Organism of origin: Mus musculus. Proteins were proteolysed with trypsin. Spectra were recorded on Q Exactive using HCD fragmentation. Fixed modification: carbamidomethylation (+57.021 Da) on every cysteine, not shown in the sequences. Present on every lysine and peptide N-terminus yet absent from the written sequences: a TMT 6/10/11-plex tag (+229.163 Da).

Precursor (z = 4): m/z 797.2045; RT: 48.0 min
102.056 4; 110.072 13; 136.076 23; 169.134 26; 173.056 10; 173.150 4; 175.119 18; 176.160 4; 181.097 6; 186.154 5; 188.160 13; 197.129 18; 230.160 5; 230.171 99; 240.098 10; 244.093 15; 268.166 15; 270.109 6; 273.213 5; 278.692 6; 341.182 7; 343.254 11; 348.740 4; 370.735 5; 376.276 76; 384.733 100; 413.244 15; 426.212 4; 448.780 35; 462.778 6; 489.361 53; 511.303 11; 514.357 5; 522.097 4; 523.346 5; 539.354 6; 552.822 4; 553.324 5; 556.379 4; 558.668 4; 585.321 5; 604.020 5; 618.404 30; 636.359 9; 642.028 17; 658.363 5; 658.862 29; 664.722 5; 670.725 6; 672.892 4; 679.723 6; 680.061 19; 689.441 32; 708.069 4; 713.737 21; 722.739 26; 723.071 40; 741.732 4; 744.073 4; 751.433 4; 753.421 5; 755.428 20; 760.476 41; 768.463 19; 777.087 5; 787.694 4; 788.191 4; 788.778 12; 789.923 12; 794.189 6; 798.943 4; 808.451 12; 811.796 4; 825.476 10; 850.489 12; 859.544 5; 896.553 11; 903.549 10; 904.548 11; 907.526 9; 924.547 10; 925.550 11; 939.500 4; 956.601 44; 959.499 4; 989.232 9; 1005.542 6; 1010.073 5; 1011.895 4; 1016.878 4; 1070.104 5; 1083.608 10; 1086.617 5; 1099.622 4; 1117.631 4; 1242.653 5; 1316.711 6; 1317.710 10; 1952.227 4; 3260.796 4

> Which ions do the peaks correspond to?
- imm(E), 102.056
- imm(Y), 136.076
- internal-VP-28, 169.134
- internal-DG, 173.056
- internal-VP, 197.129
- whole tag, 230.171
- internal-PVA, 268.166
- internal-PDG, 270.109
- b_3^2, 278.692
- b_1, 343.254
- y_1, 376.276
- b_5^2, 384.733
- b_6^2, 413.244
- internal-GRPD, 426.212
- b_7^2, 462.778
- y_2, 489.361
- b_8^2, 511.303
- b_3-17, 539.354
- b_3, 556.379
- y_3, 618.404
- internal-DKY, 636.359
- y_20^4, 658.363
- y_4, 689.441
- b_16^3, 744.073
- b_5-17, 751.433
- y_5, 760.476
- b_5, 768.463
- b_6-17, 808.451
- b_6, 825.476
- y_6, 859.544
- a_7, 896.553
- y_12^2, 903.549
- b_7-17, 907.526
- b_7, 924.547
- b_7+i, 925.550
- y_7, 956.601
- b_11-64, 1316.711

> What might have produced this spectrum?
- LGRPDGVPM[Oxidation]PDKYSLEPVAAELK (85%)
- LGRPDGVPMP[Oxidation]DKYSLEPVAAELK (10%)
These differ only in where the modification sits.